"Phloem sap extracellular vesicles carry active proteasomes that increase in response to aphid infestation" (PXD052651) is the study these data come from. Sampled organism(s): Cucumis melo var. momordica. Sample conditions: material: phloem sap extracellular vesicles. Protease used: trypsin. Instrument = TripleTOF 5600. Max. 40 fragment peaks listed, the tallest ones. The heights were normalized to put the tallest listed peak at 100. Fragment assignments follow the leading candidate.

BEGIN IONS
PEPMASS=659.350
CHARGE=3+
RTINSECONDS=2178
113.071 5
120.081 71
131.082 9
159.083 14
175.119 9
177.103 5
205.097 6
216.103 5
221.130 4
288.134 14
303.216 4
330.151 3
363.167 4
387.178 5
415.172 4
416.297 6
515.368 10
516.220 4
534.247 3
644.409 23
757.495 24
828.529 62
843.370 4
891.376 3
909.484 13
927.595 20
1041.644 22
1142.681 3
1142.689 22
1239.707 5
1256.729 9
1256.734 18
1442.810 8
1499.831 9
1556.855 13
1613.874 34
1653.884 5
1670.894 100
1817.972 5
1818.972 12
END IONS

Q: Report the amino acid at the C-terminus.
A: Arginine (R).

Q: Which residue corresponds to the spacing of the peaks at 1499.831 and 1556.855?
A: The peaks are 57.024 apart, matching glycine (G) with residue mass 57.021.

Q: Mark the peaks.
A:
y1 +R: 175.119
y2 +K: 303.216
y3 +L: 416.297
y4 +V: 515.368
y5 +E: 644.409
y6 +L: 757.495
y7 +A: 828.529
y8 +V: 927.595
y9 +N: 1041.644
y10 +T: 1142.689
y11 +N: 1256.734
y12 +W: 1442.810
y13 +G: 1499.831
y14 +G: 1556.855
y15 +G: 1613.874
y16 +G: 1670.894
y17 +F: 1817.972
y17 2+: 909.484
b4: 363.167
y11-NH3: 1239.707
y16-NH3: 1653.884
b3-H2O: 288.134
b7-H2O: 516.220
a2: 131.082
int(FG-CO): 177.103
int(FG): 205.097
int(GGWN): 415.172
F immonium: 120.081

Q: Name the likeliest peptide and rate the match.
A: GTFGGGGWNTNVALEVLKR
How sure: 0.99

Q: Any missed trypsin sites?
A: No cut occurred after K18, so the count is 1.

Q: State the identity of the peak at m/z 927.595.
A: m/z 927.595 represents y8, namely the last 8 residues (VALEVLKR), charge 1+.